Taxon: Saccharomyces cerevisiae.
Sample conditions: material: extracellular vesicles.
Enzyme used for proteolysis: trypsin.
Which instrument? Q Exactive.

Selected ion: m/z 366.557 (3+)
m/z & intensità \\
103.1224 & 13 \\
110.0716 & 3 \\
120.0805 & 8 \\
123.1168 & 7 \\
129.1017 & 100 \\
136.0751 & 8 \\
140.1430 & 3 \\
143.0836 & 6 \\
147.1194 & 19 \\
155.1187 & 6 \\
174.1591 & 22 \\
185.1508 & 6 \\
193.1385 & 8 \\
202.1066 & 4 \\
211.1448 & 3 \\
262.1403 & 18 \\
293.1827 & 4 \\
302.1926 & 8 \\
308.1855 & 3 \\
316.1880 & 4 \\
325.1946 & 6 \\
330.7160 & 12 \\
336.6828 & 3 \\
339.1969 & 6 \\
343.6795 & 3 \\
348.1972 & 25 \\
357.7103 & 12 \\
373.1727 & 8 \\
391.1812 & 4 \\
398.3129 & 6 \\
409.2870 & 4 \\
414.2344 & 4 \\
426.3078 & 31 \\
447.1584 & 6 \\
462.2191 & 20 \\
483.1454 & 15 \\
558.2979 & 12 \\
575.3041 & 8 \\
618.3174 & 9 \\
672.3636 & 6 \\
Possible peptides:
#1 KILAPLAEDK, 99%
Explained intensity: 45%
Source protein: Aspartate-semialdehyde dehydrogenase (HOM2, P13663)
Organism: Saccharomyces cerevisiae
Neutral mass: 1096.649 Da
Order not shown by the fragments: K1-A4, D9-K10
Peak assignments:
  129.1017 y1-H2O
  262.1403 y2
  336.6828 y6++
  373.1727 y3-H2O
  391.1812 y3
  398.3129 a4
  426.3078 b4
  462.2191 y4
  575.3041 y5
  672.3636 y6